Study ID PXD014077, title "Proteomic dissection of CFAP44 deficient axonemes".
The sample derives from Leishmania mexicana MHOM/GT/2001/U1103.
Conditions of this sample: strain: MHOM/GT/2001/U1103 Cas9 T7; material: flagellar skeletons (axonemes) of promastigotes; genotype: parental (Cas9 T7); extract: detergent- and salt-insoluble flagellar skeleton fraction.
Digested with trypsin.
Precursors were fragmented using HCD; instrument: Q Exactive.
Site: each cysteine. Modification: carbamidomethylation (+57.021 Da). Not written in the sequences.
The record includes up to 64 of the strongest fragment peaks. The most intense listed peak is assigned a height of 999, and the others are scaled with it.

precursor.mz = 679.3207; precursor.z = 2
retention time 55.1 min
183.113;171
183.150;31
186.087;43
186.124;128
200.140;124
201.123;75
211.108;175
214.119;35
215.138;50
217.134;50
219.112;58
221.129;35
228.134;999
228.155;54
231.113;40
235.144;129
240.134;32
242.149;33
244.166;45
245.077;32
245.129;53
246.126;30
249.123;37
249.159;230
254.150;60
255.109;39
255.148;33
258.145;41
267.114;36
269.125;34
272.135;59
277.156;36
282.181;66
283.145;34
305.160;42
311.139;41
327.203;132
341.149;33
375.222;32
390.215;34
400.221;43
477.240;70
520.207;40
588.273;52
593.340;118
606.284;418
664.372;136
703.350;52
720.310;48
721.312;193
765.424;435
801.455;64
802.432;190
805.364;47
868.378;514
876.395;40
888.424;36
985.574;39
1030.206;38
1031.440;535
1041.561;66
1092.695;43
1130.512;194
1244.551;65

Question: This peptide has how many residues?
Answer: Length: 12 residues.

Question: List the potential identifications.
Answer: INVYFDESTGGR
Match confidence: confident

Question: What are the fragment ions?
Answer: 186.12 internal NV-28 | 200.14 a2 | 211.11 b2-17 | 214.12 internal NV | 228.13 b2 | 245.08 internal DE | 272.14 y3-17 | 283.15 internal YF-28 | 311.14 internal YF | 327.20 b3 | 477.24 y5 | 588.27 y6-18 | 606.28 y6 | 721.31 y7 | 868.38 y8 | 1031.44 y9 | 1130.51 y10 | 1244.55 y11

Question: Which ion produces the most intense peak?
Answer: That's b2 at m/z 228.134, in other words the first 2 residues (IN), charge 1+.

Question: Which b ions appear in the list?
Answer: b2 and b3.